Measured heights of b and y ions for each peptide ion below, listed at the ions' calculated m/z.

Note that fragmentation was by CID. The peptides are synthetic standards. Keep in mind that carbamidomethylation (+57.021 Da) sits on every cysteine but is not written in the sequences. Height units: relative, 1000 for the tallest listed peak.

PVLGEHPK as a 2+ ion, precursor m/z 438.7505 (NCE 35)
197.128[360] <b2>
244.166[160] <y2>
310.213[110] <b3>
340.690[30] <y6^2>
367.234[20] <b4>
381.224[70] <y3>
390.224[10] <y7^2>
496.277[30] <b5>
510.267[30] <y4>
567.289[270] <y5>
633.336[300] <b6>
680.373[1000] <y6>
730.388[10] <b7>
779.441[70] <y7>

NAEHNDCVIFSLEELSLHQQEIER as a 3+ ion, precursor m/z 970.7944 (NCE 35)
304.162[21] <y2>
315.130[31] <b3>
337.677[10] <y5^2>
401.706[10] <y6^2>
417.246[94] <y3>
452.189[73] <b4>
470.236[167] <y7^2>
526.778[42] <y8^2>
527.225[42] <b9^2>
546.288[83] <y4>
566.232[52] <b5>
570.294[94] <y9^2>
600.759[73] <b10^2>
626.836[52] <y10^2>
644.275[31] <b11^2>
674.347[198] <y5>
681.259[115] <b6>
691.357[146] <y11^2>
700.817[31] <b12^2>
755.878[31] <y12^2>
765.338[52] <b13^2>
802.405[427] <y6>
812.420[115] <y13^2>
829.859[73] <b14^2>
841.289[104] <b7>
855.936[156] <y14^2>
886.401[83] <b15^2>
929.471[427] <y15^2>
939.464[906] <y7>
940.358[458] <b8>
986.459[125] <b17^2>
1035.547[104] <y17^2>
1052.548[271] <y8>
1053.442[417] <b9>
1054.989[208] <b18^2>
1115.562[229] <y18^2>
1119.018[177] <b19^2>
1139.580[510] <y9>
1173.076[271] <y19^2>
1183.047[73] <b20^2>
1200.510[167] <b10>
1230.097[1000] <y20^2>
1247.569[156] <b21^2>
1252.664[208] <y10>
1287.542[83] <b11>
1298.627[458] <y21^2>
1304.111[94] <b22^2>
1363.148[42] <y22^2>
1368.632[167] <b23^2>
1381.707[167] <y11>
1398.667[31] <y23^2>
1400.626[31] <b12>
1510.750[83] <y12>
1529.669[42] <b13>
1623.834[31] <y13>
1658.712[42] <b14>
1710.866[104] <y14>
1771.796[62] <b15>
1857.934[21] <y15>
1858.828[52] <b16>
1971.912[42] <b17>

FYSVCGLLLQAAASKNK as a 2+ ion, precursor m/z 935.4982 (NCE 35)
311.139[70] <b2>
389.251[47] <y3>
398.171[70] <b3>
476.283[279] <y4>
497.239[23] <b4>
547.320[279] <y5>
578.856[23] <y11^2>
618.357[302] <y6>
657.270[47] <b5>
687.382[186] <y13^2>
689.394[535] <y7>
714.292[23] <b6>
736.916[209] <y14^2>
780.432[1000] <y15^2>
817.453[488] <y8>
827.376[116] <b7>
861.964[93] <y16^2>
862.445[163] <b16^2>
1043.621[814] <y10>
1053.544[93] <b9>
1156.705[186] <y11>
1181.602[47] <b10>
1213.726[721] <y12>
1252.639[116] <b11>
1323.677[93] <b12>
1373.757[698] <y13>
1394.714[70] <b13>
1472.825[70] <y14>
1481.746[23] <b14>
1559.857[116] <y15>
1609.841[47] <b15>
1723.884[47] <b16>

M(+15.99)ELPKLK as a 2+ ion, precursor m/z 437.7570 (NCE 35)
147.113[60] <y1>
243.176[10] <y4^2>
260.197[120] <y2>
277.085[380] <b2>
299.718[20] <y5^2>
388.292[50] <y3>
390.169[520] <b3>
485.345[1000] <y4>
487.222[10] <b4>
598.429[610] <y5>
615.317[30] <b5>
727.471[110] <y6>
728.401[240] <b6>

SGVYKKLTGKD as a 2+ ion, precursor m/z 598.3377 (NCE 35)
244.129[20] <b3>
319.161[30] <y3>
332.195[10] <b6^2>
420.209[20] <y4>
467.771[40] <b9^2>
476.777[180] <y8^2>
526.311[30] <y9^2>
531.819[1000] <b10^2>
533.293[150] <y5>
535.287[40] <b5>
554.822[30] <y10^2>
661.388[60] <y6>
663.382[30] <b6>
776.466[50] <b7>
789.483[30] <y7>
877.514[30] <b8>
934.536[50] <b9>
952.546[70] <y8>
1051.615[20] <y9>

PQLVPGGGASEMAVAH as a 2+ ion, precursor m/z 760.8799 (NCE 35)
226.119[40] <b2>
339.203[170] <b3>
438.271[250] <b4>
542.248[20] <y12^2>
872.393[10] <y9>
929.415[20] <y10>
986.436[20] <y11>
1083.489[1000] <y12>
1182.557[50] <y13>
1294.646[20] <b14>
1295.641[60] <y14>
1365.683[30] <b15>

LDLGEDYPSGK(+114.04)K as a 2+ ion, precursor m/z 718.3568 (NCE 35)
229.118[30] <b2>
342.202[30] <b3>
389.251[20] <y2>
397.214[30] <y6^2>
399.224[20] <b4>
446.272[60] <y3>
519.249[20] <y8^2>
528.266[60] <b5>
533.304[70] <y4>
547.759[130] <y9^2>
604.301[790] <y10^2>
630.357[1000] <y5>
643.293[160] <b6>
661.815[140] <y11^2>
793.420[450] <y6>
806.357[200] <b7>
903.409[10] <b8>
908.447[350] <y7>
990.441[20] <b9>
1037.490[110] <y8>
1047.463[10] <b10>
1094.511[290] <y9>
1207.595[40] <y10>
1289.601[60] <b11>